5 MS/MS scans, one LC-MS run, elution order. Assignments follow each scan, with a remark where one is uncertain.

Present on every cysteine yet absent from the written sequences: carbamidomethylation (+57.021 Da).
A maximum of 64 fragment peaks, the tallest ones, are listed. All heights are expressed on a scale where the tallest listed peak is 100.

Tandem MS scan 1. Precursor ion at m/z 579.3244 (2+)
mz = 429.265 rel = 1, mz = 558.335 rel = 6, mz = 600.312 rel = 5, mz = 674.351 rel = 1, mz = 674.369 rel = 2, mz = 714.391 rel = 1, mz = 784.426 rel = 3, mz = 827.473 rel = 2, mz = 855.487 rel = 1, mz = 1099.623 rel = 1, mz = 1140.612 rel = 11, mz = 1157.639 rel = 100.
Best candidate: RGALSDLAAQR, probability 60%
Marked peaks:
mz = 429.265 rel = 1 id = ?, mz = 558.335 rel = 6 id = y5, mz = 600.312 rel = 5 id = b6, mz = 674.351 rel = 1 id = ?, mz = 674.369 rel = 2 id = ?, mz = 714.391 rel = 1 id = ?, mz = 784.426 rel = 3 id = b8, mz = 827.473 rel = 2 id = ?, mz = 855.487 rel = 1 id = ?, mz = 1099.623 rel = 1 id = ?, mz = 1140.612 rel = 11 id = ?, mz = 1157.639 rel = 100 id = prec.

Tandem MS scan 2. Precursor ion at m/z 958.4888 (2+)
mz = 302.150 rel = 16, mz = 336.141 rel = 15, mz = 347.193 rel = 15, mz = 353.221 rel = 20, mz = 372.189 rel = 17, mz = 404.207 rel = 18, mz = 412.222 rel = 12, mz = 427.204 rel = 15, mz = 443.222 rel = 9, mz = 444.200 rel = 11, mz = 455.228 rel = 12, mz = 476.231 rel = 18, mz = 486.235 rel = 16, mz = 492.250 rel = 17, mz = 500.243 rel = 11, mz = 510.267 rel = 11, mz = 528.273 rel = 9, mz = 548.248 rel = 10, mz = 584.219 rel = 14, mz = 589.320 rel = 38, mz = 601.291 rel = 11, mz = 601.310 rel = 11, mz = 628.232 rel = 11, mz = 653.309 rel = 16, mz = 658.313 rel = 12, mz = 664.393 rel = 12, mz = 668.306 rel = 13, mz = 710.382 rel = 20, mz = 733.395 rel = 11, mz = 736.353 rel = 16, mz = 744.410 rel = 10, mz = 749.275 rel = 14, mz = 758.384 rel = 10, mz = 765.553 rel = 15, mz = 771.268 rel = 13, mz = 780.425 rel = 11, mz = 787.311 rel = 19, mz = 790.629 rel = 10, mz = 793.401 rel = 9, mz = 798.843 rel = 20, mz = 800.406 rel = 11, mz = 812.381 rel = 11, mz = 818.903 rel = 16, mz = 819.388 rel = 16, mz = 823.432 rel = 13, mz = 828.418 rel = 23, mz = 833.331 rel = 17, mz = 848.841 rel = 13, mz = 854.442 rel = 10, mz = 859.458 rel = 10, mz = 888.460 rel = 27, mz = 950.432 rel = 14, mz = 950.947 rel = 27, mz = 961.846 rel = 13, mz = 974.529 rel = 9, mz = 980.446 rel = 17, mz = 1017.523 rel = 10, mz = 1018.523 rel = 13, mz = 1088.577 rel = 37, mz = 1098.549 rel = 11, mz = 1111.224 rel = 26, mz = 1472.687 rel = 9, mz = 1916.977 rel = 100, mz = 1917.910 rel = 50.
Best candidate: AAATQSAAGVASAQAALEAEK, probability 90%
Mods: none; Elemental formula: C79H134N24O31; Calculated monoisotopic mass: 1914.9647 Da; Error: -0.9 ppm; Taxon: Caulobacter vibrioides
Marked peaks:
mz = 302.150 rel = 16 id = ?, mz = 336.141 rel = 15 id = ?, mz = 347.193 rel = 15 id = y3, mz = 353.221 rel = 20 id = ?, mz = 372.189 rel = 17 id = ?, mz = 404.207 rel = 18 id = ?, mz = 412.222 rel = 12 id = ?, mz = 427.204 rel = 15 id = ?, mz = 443.222 rel = 9 id = b5, mz = 444.200 rel = 11 id = ?, mz = 455.228 rel = 12 id = ?, mz = 476.231 rel = 18 id = y4, mz = 486.235 rel = 16 id = ?, mz = 492.250 rel = 17 id = ?, mz = 500.243 rel = 11 id = ?, mz = 510.267 rel = 11 id = ?, mz = 528.273 rel = 9 id = ?, mz = 548.248 rel = 10 id = ?, mz = 584.219 rel = 14 id = ?, mz = 589.320 rel = 38 id = y5, mz = 601.291 rel = 11 id = b7, mz = 601.310 rel = 11 id = ?, mz = 628.232 rel = 11 id = ?, mz = 653.309 rel = 16 id = ?, mz = 658.313 rel = 12 id = ?, mz = 664.393 rel = 12 id = ?, mz = 668.306 rel = 13 id = ?, mz = 710.382 rel = 20 id = ?, mz = 733.395 rel = 11 id = ?, mz = 736.353 rel = 16 id = ?, mz = 744.410 rel = 10 id = ?, mz = 749.275 rel = 14 id = ?, mz = 758.384 rel = 10 id = ?, mz = 765.553 rel = 15 id = ?, mz = 771.268 rel = 13 id = ?, mz = 780.425 rel = 11 id = ?, mz = 787.311 rel = 19 id = ?, mz = 790.629 rel = 10 id = ?, mz = 793.401 rel = 9 id = ?, mz = 798.843 rel = 20 id = ?, mz = 800.406 rel = 11 id = ?, mz = 812.381 rel = 11 id = ?, mz = 818.903 rel = 16 id = ?, mz = 819.388 rel = 16 id = ?, mz = 823.432 rel = 13 id = ?, mz = 828.418 rel = 23 id = b10, mz = 833.331 rel = 17 id = ?, mz = 848.841 rel = 13 id = ?, mz = 854.442 rel = 10 id = ?, mz = 859.458 rel = 10 id = y8, mz = 888.460 rel = 27 id = ?, mz = 950.432 rel = 14 id = ?, mz = 950.947 rel = 27 id = ?, mz = 961.846 rel = 13 id = ?, mz = 974.529 rel = 9 id = ?, mz = 980.446 rel = 17 id = ?, mz = 1017.523 rel = 10 id = y10, mz = 1018.523 rel = 13 id = ?, mz = 1088.577 rel = 37 id = y11, mz = 1098.549 rel = 11 id = ?, mz = 1111.224 rel = 26 id = ?, mz = 1472.687 rel = 9 id = ?, mz = 1916.977 rel = 100 id = ?, mz = 1917.910 rel = 50 id = ?.

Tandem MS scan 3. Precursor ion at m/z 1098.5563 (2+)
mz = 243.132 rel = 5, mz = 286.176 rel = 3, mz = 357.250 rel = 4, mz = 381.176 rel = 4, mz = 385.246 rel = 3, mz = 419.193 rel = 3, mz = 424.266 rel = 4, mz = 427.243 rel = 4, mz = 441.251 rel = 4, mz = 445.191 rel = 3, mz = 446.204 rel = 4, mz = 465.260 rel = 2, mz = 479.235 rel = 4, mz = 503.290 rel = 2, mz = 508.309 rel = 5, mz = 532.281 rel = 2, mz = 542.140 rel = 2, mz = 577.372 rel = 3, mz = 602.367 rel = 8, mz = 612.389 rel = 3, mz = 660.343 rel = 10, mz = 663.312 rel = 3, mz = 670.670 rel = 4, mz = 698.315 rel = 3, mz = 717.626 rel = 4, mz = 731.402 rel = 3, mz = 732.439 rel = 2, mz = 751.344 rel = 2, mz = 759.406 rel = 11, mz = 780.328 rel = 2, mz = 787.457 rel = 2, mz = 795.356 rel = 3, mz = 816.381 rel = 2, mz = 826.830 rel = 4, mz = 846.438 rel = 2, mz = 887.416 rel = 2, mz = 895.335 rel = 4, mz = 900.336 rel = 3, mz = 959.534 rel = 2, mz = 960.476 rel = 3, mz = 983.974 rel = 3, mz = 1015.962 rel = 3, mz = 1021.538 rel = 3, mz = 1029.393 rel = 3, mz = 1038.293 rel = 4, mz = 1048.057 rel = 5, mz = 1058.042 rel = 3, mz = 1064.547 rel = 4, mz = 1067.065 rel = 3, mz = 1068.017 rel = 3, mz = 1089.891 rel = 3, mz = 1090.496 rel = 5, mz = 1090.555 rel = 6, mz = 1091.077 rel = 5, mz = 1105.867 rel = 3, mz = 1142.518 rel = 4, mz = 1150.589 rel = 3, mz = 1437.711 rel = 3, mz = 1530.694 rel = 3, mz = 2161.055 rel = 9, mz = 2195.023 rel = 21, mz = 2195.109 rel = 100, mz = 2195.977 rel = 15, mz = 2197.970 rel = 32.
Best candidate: TLAVM[Oxidation]QVSGGSQSFNAVNTLR, probability 90%
Mods: oxidation on M5; Elemental formula: C92H154N28O32S; Calculated monoisotopic mass: 2195.1005 Da; Error: -1.1 ppm; Taxon: Caulobacter vibrioides
Marked peaks:
mz = 243.132 rel = 5 id = ?, mz = 286.176 rel = 3 id = b3, mz = 357.250 rel = 4 id = a4, mz = 381.176 rel = 4 id = ?, mz = 385.246 rel = 3 id = b4, mz = 419.193 rel = 3 id = ?, mz = 424.266 rel = 4 id = ?, mz = 427.243 rel = 4 id = ?, mz = 441.251 rel = 4 id = ?, mz = 445.191 rel = 3 id = ?, mz = 446.204 rel = 4 id = ?, mz = 465.260 rel = 2 id = ?, mz = 479.235 rel = 4 id = ?, mz = 503.290 rel = 2 id = y4, mz = 508.309 rel = 5 id = ?, mz = 532.281 rel = 2 id = b5, mz = 542.140 rel = 2 id = ?, mz = 577.372 rel = 3 id = ?, mz = 602.367 rel = 8 id = y5, mz = 612.389 rel = 3 id = ?, mz = 660.343 rel = 10 id = b6, mz = 663.312 rel = 3 id = ?, mz = 670.670 rel = 4 id = ?, mz = 698.315 rel = 3 id = ?, mz = 717.626 rel = 4 id = ?, mz = 731.402 rel = 3 id = ?, mz = 732.439 rel = 2 id = ?, mz = 751.344 rel = 2 id = ?, mz = 759.406 rel = 11 id = b7, mz = 780.328 rel = 2 id = ?, mz = 787.457 rel = 2 id = y7, mz = 795.356 rel = 3 id = ?, mz = 816.381 rel = 2 id = ?, mz = 826.830 rel = 4 id = ?, mz = 846.438 rel = 2 id = b8, mz = 887.416 rel = 2 id = ?, mz = 895.335 rel = 4 id = ?, mz = 900.336 rel = 3 id = ?, mz = 959.534 rel = 2 id = ?, mz = 960.476 rel = 3 id = b10, mz = 983.974 rel = 3 id = ?, mz = 1015.962 rel = 3 id = ?, mz = 1021.538 rel = 3 id = y9, mz = 1029.393 rel = 3 id = ?, mz = 1038.293 rel = 4 id = ?, mz = 1048.057 rel = 5 id = ?, mz = 1058.042 rel = 3 id = ?, mz = 1064.547 rel = 4 id = ?, mz = 1067.065 rel = 3 id = ?, mz = 1068.017 rel = 3 id = ?, mz = 1089.891 rel = 3 id = ?, mz = 1090.496 rel = 5 id = ?, mz = 1090.555 rel = 6 id = ?, mz = 1091.077 rel = 5 id = ?, mz = 1105.867 rel = 3 id = ?, mz = 1142.518 rel = 4 id = ?, mz = 1150.589 rel = 3 id = ?, mz = 1437.711 rel = 3 id = y14, mz = 1530.694 rel = 3 id = ?, mz = 2161.055 rel = 9 id = ?, mz = 2195.023 rel = 21 id = ?, mz = 2195.109 rel = 100 id = ?, mz = 2195.977 rel = 15 id = ?, mz = 2197.970 rel = 32 id = ?.

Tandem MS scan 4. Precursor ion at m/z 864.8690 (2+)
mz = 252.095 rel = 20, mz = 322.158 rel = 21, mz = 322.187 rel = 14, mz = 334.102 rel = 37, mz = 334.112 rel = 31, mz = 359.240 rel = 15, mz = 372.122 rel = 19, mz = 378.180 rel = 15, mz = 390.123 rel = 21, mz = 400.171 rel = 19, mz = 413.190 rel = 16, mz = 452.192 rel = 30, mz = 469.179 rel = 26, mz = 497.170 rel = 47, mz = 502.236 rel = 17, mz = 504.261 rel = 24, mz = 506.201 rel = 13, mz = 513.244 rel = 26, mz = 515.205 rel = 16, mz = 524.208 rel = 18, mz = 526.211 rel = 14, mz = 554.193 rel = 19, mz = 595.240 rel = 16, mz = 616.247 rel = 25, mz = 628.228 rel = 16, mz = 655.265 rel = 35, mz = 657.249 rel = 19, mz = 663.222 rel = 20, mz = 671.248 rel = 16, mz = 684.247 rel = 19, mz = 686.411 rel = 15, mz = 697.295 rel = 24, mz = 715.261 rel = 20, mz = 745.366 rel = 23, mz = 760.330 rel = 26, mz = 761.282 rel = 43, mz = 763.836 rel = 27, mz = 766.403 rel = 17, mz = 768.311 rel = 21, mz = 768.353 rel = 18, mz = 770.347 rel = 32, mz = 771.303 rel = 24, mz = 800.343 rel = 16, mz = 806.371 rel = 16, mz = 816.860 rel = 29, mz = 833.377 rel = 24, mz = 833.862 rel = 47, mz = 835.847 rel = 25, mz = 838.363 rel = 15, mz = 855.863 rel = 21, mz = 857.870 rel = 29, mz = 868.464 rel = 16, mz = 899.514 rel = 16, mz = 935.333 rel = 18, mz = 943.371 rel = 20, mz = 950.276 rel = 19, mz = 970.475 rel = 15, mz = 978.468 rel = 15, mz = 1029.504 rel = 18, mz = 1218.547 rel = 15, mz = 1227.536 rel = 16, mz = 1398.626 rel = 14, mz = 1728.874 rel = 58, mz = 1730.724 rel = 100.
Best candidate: M[Oxidation]GEYTYSLLMM[Oxidation]DSR, probability 80%; M[Oxidation]GEYTYSLLM[Oxidation]MDSR, probability 10%
Taxon: Caulobacter vibrioides
Marked peaks under the best match:
mz = 252.095 rel = 20 id = ?, mz = 322.158 rel = 21 id = ?, mz = 322.187 rel = 14 id = ?, mz = 334.102 rel = 37 id = b3, mz = 334.112 rel = 31 id = ?, mz = 359.240 rel = 15 id = ?, mz = 372.122 rel = 19 id = ?, mz = 378.180 rel = 15 id = ?, mz = 390.123 rel = 21 id = ?, mz = 400.171 rel = 19 id = ?, mz = 413.190 rel = 16 id = ?, mz = 452.192 rel = 30 id = ?, mz = 469.179 rel = 26 id = ?, mz = 497.170 rel = 47 id = b4, mz = 502.236 rel = 17 id = ?, mz = 504.261 rel = 24 id = ?, mz = 506.201 rel = 13 id = y4-H2O, mz = 513.244 rel = 26 id = ?, mz = 515.205 rel = 16 id = ?, mz = 524.208 rel = 18 id = y4, mz = 526.211 rel = 14 id = ?, mz = 554.193 rel = 19 id = ?, mz = 595.240 rel = 16 id = ?, mz = 616.247 rel = 25 id = ?, mz = 628.228 rel = 16 id = ?, mz = 655.265 rel = 35 id = y5, mz = 657.249 rel = 19 id = ?, mz = 663.222 rel = 20 id = ?, mz = 671.248 rel = 16 id = ?, mz = 684.247 rel = 19 id = ?, mz = 686.411 rel = 15 id = ?, mz = 697.295 rel = 24 id = ?, mz = 715.261 rel = 20 id = ?, mz = 745.366 rel = 23 id = ?, mz = 760.330 rel = 26 id = ?, mz = 761.282 rel = 43 id = b6, mz = 763.836 rel = 27 id = ?, mz = 766.403 rel = 17 id = ?, mz = 768.311 rel = 21 id = ?, mz = 768.353 rel = 18 id = y6, mz = 770.347 rel = 32 id = ?, mz = 771.303 rel = 24 id = ?, mz = 800.343 rel = 16 id = ?, mz = 806.371 rel = 16 id = ?, mz = 816.860 rel = 29 id = ?, mz = 833.377 rel = 24 id = ?, mz = 833.862 rel = 47 id = ?, mz = 835.847 rel = 25 id = ?, mz = 838.363 rel = 15 id = ?, mz = 855.863 rel = 21 id = prec-H2O 2+, mz = 857.870 rel = 29 id = ?, mz = 868.464 rel = 16 id = ?, mz = 899.514 rel = 16 id = ?, mz = 935.333 rel = 18 id = ?, mz = 943.371 rel = 20 id = b8-H2O, mz = 950.276 rel = 19 id = ?, mz = 970.475 rel = 15 id = ?, mz = 978.468 rel = 15 id = ?, mz = 1029.504 rel = 18 id = ?, mz = 1218.547 rel = 15 id = ?, mz = 1227.536 rel = 16 id = ?, mz = 1398.626 rel = 14 id = ?, mz = 1728.874 rel = 58 id = ?, mz = 1730.724 rel = 100 id = ?.

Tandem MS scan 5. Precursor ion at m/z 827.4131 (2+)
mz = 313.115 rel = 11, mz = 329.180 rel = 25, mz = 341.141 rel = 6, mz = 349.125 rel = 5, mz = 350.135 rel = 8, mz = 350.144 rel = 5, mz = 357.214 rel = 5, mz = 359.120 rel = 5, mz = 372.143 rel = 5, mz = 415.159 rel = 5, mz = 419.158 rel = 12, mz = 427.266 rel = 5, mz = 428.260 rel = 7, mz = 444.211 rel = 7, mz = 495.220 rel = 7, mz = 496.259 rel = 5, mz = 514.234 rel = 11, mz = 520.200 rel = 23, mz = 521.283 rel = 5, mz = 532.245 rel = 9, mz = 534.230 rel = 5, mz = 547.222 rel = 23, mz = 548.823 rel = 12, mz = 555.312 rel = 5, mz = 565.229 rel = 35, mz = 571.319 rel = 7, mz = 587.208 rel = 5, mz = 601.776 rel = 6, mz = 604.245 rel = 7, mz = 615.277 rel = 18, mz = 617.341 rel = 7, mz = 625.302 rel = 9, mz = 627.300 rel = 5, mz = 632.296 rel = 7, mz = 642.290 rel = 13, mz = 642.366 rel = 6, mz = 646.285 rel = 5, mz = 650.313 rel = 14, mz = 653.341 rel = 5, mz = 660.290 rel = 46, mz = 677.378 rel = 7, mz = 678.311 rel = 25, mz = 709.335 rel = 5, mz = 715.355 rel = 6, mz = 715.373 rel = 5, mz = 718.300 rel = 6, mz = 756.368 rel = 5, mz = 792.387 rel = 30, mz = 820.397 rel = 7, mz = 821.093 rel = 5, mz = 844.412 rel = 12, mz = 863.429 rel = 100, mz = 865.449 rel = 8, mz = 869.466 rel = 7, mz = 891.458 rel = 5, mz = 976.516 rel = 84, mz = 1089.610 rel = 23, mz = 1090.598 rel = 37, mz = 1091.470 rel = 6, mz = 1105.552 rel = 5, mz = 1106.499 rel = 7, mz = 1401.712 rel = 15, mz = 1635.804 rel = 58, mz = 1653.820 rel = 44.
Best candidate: FSDNTLLADMTANLK, probability 90%
Mods: none; Elemental formula: C71H116N18O25S; Calculated monoisotopic mass: 1652.8080 Da; Error: +2.2 ppm; Taxon: Caulobacter vibrioides
Marked peaks:
mz = 313.115 rel = 11 id = ?, mz = 329.180 rel = 25 id = ?, mz = 341.141 rel = 6 id = ?, mz = 349.125 rel = 5 id = ?, mz = 350.135 rel = 8 id = b3, mz = 350.144 rel = 5 id = ?, mz = 357.214 rel = 5 id = y3-NH3, mz = 359.120 rel = 5 id = ?, mz = 372.143 rel = 5 id = ?, mz = 415.159 rel = 5 id = ?, mz = 419.158 rel = 12 id = internal ADMT, mz = 427.266 rel = 5 id = y4-H2O, mz = 428.260 rel = 7 id = ?, mz = 444.211 rel = 7 id = internal DNTL, mz = 495.220 rel = 7 id = ?, mz = 496.259 rel = 5 id = ?, mz = 514.234 rel = 11 id = ?, mz = 520.200 rel = 23 id = ?, mz = 521.283 rel = 5 id = ?, mz = 532.245 rel = 9 id = ?, mz = 534.230 rel = 5 id = ?, mz = 547.222 rel = 23 id = b5-H2O, mz = 548.823 rel = 12 id = ?, mz = 555.312 rel = 5 id = ?, mz = 565.229 rel = 35 id = b5, mz = 571.319 rel = 7 id = ?, mz = 587.208 rel = 5 id = ?, mz = 601.776 rel = 6 id = ?, mz = 604.245 rel = 7 id = ?, mz = 615.277 rel = 18 id = ?, mz = 617.341 rel = 7 id = ?, mz = 625.302 rel = 9 id = ?, mz = 627.300 rel = 5 id = ?, mz = 632.296 rel = 7 id = ?, mz = 642.290 rel = 13 id = ?, mz = 642.366 rel = 6 id = ?, mz = 646.285 rel = 5 id = ?, mz = 650.313 rel = 14 id = a6, mz = 653.341 rel = 5 id = ?, mz = 660.290 rel = 46 id = b6-H2O, mz = 677.378 rel = 7 id = y6, mz = 678.311 rel = 25 id = b6, mz = 709.335 rel = 5 id = ?, mz = 715.355 rel = 6 id = ?, mz = 715.373 rel = 5 id = ?, mz = 718.300 rel = 6 id = ?, mz = 756.368 rel = 5 id = ?, mz = 792.387 rel = 30 id = y7, mz = 820.397 rel = 7 id = ?, mz = 821.093 rel = 5 id = ?, mz = 844.412 rel = 12 id = b8-H2O, mz = 863.429 rel = 100 id = y8, mz = 865.449 rel = 8 id = ?, mz = 869.466 rel = 7 id = ?, mz = 891.458 rel = 5 id = ?, mz = 976.516 rel = 84 id = y9, mz = 1089.610 rel = 23 id = y10, mz = 1090.598 rel = 37 id = ?, mz = 1091.470 rel = 6 id = b10-NH3, mz = 1105.552 rel = 5 id = ?, mz = 1106.499 rel = 7 id = ?, mz = 1401.712 rel = 15 id = y13-H2O, mz = 1635.804 rel = 58 id = ?, mz = 1653.820 rel = 44 id = prec.

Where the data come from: Sample: Caulobacter vibrioides NA1000. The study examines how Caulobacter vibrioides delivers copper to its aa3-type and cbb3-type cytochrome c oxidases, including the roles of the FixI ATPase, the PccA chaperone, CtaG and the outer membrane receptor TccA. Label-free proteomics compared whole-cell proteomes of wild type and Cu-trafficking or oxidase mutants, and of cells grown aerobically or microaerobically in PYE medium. Recorded for this sample: strain: NA1000; material: whole cells. The digestion used trypsin. Run on timsTOF Pro.